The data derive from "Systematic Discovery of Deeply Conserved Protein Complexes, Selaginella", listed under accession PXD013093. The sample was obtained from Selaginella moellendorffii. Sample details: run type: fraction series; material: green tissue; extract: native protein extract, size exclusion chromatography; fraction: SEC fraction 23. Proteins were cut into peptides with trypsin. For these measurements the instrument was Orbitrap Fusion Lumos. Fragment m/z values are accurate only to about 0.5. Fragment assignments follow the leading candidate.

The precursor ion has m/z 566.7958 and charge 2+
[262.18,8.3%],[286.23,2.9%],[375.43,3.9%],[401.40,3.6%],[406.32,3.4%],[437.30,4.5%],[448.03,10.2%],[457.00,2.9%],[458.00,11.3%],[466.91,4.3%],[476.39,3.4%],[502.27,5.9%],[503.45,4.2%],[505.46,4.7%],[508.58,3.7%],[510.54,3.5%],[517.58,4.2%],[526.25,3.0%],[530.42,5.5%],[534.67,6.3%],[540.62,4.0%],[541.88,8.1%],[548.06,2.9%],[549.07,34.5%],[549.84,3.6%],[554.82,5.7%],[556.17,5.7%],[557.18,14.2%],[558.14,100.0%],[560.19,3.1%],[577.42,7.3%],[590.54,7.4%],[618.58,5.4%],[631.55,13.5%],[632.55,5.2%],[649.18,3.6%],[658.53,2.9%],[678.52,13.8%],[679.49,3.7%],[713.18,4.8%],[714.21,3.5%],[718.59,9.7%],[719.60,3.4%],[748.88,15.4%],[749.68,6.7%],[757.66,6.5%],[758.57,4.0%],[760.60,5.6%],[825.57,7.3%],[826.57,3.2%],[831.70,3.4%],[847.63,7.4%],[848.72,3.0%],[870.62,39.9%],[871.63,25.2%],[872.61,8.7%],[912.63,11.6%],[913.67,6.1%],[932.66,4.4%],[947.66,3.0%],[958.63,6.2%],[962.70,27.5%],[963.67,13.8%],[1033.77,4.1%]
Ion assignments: 286.23 b(3); 401.40 y(3); 502.27 b(5); 530.42 y(4); 558.14 prec-H2O^2+; 631.55 y(5); 632.55 y(5) M+1; 760.60 y(6); 847.63 y(7); 848.72 y(7) M+1; 958.63 b(9); 962.70 y(8); 963.67 y(8) M+1; 1033.77 y(9)
ID: VADSETEILR 99%
PTMs: none; Error: -0.1 ppm; Backbone bonds with an ion: 8 of 9; From protein: ATP-binding cassette transporter, subfamily I, member 8, SmABCI8 (SmABCI8, D8SSJ7); Location: 31-40; Organism: Selaginella moellendorffii